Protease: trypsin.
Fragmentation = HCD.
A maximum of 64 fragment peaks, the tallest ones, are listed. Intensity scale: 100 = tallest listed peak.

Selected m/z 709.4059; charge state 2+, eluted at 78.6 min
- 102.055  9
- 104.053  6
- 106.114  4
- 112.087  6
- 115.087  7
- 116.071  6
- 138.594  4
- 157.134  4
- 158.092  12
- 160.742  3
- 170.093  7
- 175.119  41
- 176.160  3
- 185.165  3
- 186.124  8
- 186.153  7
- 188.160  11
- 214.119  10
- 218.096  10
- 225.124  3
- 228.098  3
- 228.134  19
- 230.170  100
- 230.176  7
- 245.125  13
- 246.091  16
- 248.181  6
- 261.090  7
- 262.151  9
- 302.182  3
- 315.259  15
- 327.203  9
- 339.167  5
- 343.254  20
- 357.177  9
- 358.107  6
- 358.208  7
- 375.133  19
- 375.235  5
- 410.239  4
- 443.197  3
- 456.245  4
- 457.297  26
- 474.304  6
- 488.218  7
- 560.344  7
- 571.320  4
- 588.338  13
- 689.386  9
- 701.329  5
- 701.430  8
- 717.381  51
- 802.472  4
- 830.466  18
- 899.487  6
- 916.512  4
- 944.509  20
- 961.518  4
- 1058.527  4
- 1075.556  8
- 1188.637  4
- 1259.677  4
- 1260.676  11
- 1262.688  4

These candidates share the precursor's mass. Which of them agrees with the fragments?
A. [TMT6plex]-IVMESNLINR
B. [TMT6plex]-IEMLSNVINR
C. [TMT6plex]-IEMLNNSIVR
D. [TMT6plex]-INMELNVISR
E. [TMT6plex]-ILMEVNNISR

It's D: [TMT6plex]-INMELNVISR.

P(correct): 0.99
Ion assignments: imm(E) (102.055), imm(M) (104.053), imm(R-NH3) (112.087), y1-NH3 (158.092), y1 (175.119), int NV-CO (186.124), int NV (214.119), int NM-CO (218.096), int LN (228.134), cleaved tag (230.170), y2-NH3 (245.125), int NM (246.091), int ME (261.090), y2 (262.151), a1 (315.259), int LNV (327.203), int ELN-H2O (339.167), b1 (343.254), int ELN (357.177), y3-NH3 (358.208), int NME (375.133), y3 (375.235), int ELNV (456.245), b2 (457.297), y4 (474.304), int NMEL (488.218), a3 (560.344), b3 (588.338), a4 (689.386), y6 (701.430), b4 (717.381), a5 (802.472), b5 (830.466), a6 (916.512), b6 (944.509), y8 (961.518), y9-NH3 (1058.527), y9 (1075.556)